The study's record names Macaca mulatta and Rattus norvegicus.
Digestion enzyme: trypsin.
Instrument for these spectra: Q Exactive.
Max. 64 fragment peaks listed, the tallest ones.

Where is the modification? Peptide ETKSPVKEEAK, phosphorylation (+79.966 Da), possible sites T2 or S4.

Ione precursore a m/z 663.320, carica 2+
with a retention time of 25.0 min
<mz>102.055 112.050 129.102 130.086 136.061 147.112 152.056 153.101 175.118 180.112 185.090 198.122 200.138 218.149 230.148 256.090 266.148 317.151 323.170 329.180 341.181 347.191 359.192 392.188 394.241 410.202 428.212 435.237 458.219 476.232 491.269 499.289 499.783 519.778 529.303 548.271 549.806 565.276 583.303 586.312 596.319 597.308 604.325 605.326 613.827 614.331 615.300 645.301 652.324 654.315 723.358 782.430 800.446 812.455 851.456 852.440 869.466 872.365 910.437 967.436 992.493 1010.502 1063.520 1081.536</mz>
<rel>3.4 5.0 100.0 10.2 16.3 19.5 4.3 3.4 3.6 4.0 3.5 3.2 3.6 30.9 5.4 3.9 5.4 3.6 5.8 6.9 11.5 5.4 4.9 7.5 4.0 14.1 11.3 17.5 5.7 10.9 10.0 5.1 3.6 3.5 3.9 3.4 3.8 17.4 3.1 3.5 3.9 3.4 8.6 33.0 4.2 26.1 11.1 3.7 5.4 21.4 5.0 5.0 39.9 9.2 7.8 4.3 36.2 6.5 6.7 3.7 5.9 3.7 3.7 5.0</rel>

The modification is on S4: ETKS(+79.97)PVKEEAK. The modification must be on S4, not on T2, to fit b3 at 359.192, y9^2 at 548.271 and y8 at 967.436.

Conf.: 99%
Fragment matches: {"147.112": "y1 +K", "218.149": "y2 +A", "347.191": "y3 +E", "476.232": "y4 +E", "604.325": "y5 +K", "800.446": "y7 +PV", "967.436": "y8 +S(+79.97)", "548.271": "y9^2 +K", "359.192": "b3 +ETK", "129.102": "y1-H2O", "130.086": "y1-NH3", "200.138": "y2-H2O", "329.180": "y3-H2O", "458.219": "y4-H2O", "586.312": "y5-H2O", "782.430": "y7-H2O", "869.466": "y8-H3PO4", "435.237": "y8-H3PO4^2", "499.289": "y9-H3PO4^2", "549.806": "y10-H3PO4^2", "341.181": "b3-H2O", "428.212": "b4-H3PO4", "1010.502": "b9-H3PO4", "1081.536": "b10-H3PO4", "102.055": "a1", "614.331": "p-H3PO4^2", "654.315": "p-H2O^2", "230.148": "int TK", "583.303": "int PVKEE"}